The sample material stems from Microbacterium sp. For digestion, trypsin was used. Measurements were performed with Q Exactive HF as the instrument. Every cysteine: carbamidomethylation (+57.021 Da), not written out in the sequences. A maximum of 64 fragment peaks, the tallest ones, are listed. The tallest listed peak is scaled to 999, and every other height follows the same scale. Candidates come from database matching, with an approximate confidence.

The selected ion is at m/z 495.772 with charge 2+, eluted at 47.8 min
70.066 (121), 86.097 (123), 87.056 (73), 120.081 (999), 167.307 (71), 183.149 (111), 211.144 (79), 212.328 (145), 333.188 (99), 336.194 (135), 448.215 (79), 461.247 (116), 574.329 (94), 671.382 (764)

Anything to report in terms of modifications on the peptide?
Modifications to report: none.

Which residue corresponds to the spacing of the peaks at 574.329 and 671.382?
They sit 97.053 apart, and that matches proline (P) (residue mass 97.053).

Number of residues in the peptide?
Number of residues: 9.

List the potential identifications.
ATFPLQASR (prob. 0.99)

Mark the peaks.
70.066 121 immonium P
86.097 123 immonium L/I
87.056 73 ?
120.081 999 immonium F
167.307 71 ?
183.149 111 int. PL-CO
211.144 79 int. PL
212.328 145 ?
333.188 99 y3
336.194 135 y6++
448.215 79 ?
461.247 116 y4
574.329 94 y5
671.382 764 y6

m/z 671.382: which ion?
m/z 671.382 = y6; the last 6 residues (PLQASR), charge 1+.